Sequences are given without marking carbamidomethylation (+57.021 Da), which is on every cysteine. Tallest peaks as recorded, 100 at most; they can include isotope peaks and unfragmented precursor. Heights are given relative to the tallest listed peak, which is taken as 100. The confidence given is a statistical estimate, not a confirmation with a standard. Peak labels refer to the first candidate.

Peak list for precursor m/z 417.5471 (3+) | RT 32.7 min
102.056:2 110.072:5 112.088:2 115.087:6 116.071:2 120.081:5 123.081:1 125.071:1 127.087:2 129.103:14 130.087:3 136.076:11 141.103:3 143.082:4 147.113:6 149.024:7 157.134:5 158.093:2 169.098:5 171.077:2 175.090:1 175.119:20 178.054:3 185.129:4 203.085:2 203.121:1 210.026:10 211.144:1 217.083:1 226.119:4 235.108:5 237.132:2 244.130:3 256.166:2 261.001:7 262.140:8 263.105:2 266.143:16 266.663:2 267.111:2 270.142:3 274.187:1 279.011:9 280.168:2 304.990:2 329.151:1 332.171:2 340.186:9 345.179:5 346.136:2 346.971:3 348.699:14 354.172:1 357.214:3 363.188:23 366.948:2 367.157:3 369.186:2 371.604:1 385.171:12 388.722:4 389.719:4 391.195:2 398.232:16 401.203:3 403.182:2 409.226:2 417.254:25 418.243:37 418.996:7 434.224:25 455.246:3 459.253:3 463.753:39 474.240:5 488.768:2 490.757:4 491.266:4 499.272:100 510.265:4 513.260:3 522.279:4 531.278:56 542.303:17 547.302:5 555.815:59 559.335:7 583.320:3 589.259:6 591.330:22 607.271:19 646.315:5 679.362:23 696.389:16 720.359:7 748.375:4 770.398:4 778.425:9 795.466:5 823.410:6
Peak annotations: y1 at 147.113, y2 at 262.140, y3 at 363.188, y4 at 434.224, y5 at 531.278, y5^2+ at 266.143, b3 at 357.214, b6 at 720.359, y1-18 at 129.103, y1-17 at 130.087, y2-18 at 244.130, y3-18 at 345.179, b3-17 at 340.186, int(TDPA) at 385.171, int(KDF) at 391.195, immonium F at 120.081
Shortlist: {"IKDFTDPATDK": 0.99}
Theoretical neutral mass: 1249.6190 Da; Precursor mass error: +0.3 ppm; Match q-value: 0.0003; Source protein: Mitochondrial import inner membrane translocase subunit TIM50 (CHLRE_12g505950v5, A0A2K3D2X2); Location: 170-180; Taxon: Chlamydomonas reinhardtii; Observed mass: 1249.619 Da; Order not fixed by the main ion series: I1-D3, F4-D6

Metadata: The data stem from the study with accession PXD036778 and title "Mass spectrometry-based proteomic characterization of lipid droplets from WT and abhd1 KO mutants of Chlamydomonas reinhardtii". The sample comes from Chlamydomonas reinhardtii. The sample: material: isolated lipid droplets; treatment: nitrogen starvation; genotype: wild type. Digestion of the proteins employed trypsin. MS used: Q Exactive HF.